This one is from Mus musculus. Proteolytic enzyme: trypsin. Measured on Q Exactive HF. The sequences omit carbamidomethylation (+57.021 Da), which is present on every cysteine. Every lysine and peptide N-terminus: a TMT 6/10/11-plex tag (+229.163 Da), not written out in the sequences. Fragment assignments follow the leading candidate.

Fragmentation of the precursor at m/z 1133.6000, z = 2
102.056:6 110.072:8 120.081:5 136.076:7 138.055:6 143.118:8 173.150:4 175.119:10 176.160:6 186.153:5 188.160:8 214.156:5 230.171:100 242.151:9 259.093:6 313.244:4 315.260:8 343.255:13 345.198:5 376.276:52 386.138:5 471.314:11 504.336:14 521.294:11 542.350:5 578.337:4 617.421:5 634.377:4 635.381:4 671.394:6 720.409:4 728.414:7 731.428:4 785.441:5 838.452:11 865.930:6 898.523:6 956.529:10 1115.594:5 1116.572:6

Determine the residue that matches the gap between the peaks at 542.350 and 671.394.
Gap: 129.044 | Match: glutamate (E) | Residue mass: 129.043

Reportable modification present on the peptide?
No, nothing to report.

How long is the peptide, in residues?
Length: 16 residues.

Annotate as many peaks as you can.
376.276 -> y1 +K | 578.337 -> y3 +SD | 838.452 -> y5 +PY | 343.255 -> b1 +L | 471.314 -> b2 +Q | 542.350 -> b3 +A | 671.394 -> b4 +E | 728.414 -> b5 +G | 956.529 -> b7 +ID | 315.260 -> a1 | 102.056 -> imm(E) | 136.076 -> imm(Y) | 230.171 -> intact tag

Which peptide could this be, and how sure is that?
LQAEGIDLTEEPYSDK (0.99)

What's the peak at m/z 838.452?
For m/z 838.452, the assignment is y5: the last 5 residues (PYSDK), charge 1+.

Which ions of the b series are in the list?
b1, b2, b3, b4, b5 and b7.